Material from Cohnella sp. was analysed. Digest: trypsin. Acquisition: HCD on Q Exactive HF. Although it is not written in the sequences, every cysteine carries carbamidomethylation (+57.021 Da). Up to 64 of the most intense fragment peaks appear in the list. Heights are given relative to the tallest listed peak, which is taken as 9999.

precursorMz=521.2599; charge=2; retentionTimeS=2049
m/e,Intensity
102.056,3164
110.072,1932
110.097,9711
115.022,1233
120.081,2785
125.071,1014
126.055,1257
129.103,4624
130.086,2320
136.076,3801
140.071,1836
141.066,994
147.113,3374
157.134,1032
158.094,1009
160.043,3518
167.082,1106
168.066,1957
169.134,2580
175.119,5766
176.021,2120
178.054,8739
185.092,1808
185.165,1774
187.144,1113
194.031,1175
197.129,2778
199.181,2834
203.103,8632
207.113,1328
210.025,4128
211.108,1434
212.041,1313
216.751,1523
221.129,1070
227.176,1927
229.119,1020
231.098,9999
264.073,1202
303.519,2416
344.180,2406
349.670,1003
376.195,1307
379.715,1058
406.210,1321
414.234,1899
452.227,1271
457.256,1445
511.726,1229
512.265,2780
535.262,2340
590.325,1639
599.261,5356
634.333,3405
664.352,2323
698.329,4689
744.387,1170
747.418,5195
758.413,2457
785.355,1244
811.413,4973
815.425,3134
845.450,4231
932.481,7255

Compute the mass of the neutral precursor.
Mass (neutral) 1040.505 Da, computed as (m/z − 1.00728) × 2.

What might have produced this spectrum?
- TELVM[Oxidation]NYR (confidence 0.99)

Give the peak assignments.
mz,ion
231.098,b2
203.103,a2
175.119,y1
599.261,y4
747.418,y6-CH4SO
811.413,y6
698.329,y5
136.076,imm Y
634.333,y5-CH4SO
102.056,imm E
344.180,b3
535.262,y4-CH4SO
406.210,y6 2+
452.227,y3
158.094,y1-NH3
349.670,y5 2+

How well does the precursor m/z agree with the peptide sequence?
The theoretical m/z is 521.2553, which gives an error of +8.8 ppm.

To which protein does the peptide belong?
Peptide ABC transporter substrate-binding protein (KB449_21935, A0ABT6TL90, Cohnella hashimotonis), residues 55 to 62.